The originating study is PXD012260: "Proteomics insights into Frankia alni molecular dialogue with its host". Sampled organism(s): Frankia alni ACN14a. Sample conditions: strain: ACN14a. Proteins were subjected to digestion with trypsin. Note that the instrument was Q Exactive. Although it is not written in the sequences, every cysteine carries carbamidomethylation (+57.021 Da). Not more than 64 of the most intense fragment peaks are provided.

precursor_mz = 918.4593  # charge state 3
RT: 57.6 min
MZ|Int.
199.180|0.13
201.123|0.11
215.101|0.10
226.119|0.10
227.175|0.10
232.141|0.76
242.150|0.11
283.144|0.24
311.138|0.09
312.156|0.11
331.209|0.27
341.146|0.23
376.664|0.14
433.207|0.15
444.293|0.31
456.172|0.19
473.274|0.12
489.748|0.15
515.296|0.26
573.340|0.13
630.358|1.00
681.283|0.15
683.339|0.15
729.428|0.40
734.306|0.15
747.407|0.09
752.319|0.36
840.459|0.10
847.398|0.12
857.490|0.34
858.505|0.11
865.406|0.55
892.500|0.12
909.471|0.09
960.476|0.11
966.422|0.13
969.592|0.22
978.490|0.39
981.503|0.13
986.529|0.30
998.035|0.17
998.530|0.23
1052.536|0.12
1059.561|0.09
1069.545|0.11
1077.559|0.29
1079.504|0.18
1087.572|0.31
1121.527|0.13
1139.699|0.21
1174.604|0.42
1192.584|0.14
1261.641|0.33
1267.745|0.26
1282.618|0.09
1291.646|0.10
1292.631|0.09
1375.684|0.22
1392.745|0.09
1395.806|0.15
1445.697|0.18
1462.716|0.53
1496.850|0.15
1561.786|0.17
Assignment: DVPAGDDGPAALLVSNSSTEQVGELVGR (confidence 0.99)
Modified residues: none
Formula: C115H189N33O45
Theoretical neutral mass: 2752.3515 Da
Matched intensity: 54%
Protein match: ABC transporter ATP-binding subunit (FRAAL6619, Q0RBE4)
Protein positions: 246-273
Measured neutral mass: 2752.356 Da
Explained peaks: {"199.180": "int LL-CO", "215.101": "b2", "226.119": "int PAG", "227.175": "int LL", "232.141": "y2", "312.156": "b3", "331.209": "y3", "341.146": "int PAGD", "444.293": "y4", "456.172": "int PAGDD", "573.340": "y5", "630.358": "y6", "729.428": "y7", "840.459": "y8-NH3", "857.490": "y8", "966.422": "b11", "986.529": "y9", "1079.504": "b12", "1087.572": "y10", "1174.604": "y11", "1192.584": "b13", "1261.641": "y12", "1291.646": "b14", "1375.684": "y13", "1445.697": "y14-NH3", "1462.716": "y14", "1561.786": "y15"}